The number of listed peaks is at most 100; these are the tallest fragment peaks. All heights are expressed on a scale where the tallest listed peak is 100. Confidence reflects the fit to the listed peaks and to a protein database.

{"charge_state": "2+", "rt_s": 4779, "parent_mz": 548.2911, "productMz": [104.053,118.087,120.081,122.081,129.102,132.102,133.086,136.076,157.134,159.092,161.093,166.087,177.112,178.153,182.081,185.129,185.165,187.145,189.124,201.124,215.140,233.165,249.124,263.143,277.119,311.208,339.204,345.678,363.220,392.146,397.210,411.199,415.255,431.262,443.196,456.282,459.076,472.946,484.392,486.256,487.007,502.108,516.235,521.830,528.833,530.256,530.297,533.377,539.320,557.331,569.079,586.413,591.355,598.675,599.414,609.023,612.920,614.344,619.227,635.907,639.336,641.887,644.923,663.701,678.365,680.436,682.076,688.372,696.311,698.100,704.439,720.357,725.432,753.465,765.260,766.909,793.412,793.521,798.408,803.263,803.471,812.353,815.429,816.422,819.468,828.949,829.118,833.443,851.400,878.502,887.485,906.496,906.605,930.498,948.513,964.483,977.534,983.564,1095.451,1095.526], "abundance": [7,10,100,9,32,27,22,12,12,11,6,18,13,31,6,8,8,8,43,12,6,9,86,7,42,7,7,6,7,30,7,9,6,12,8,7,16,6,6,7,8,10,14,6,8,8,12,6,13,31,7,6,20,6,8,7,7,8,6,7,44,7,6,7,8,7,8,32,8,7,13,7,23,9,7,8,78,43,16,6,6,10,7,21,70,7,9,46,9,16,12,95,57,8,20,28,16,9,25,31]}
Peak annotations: 132.102 y_1 +I; 263.143 y_2 +M; 591.355 y_5 +SKL; 704.439 y_6 +L; 819.468 y_7 +D; 948.513 y_8 +E; 277.119 b_2 +FE; 392.146 b_3 +D; 720.357 b_6 +LSK; 833.443 b_7 +L; 964.483 b_8 +M; 930.498 y_8-H2O; 815.429 b_7-H2O; 816.422 b_7-NH3; 249.124 a_2; 104.053 immonium M; 120.081 immonium F
Assignment: FEDLSKLMI - 99%
Explained intensity: 31%
Organism: Homo sapiens
Measured neutral mass: 1094.568 Da
Residues whose order the peaks leave open: S5-K6

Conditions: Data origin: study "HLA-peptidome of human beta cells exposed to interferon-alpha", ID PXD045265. The sample is from Homo sapiens. Sample details: strain: ECN90 beta-cell line; material: pancreatic beta cells; treatment: interferon-alpha; fraction: even HPLC fractions pool. Proteolytic digestion was not part of the sample preparation. For these measurements the instrument was Q Exactive HF.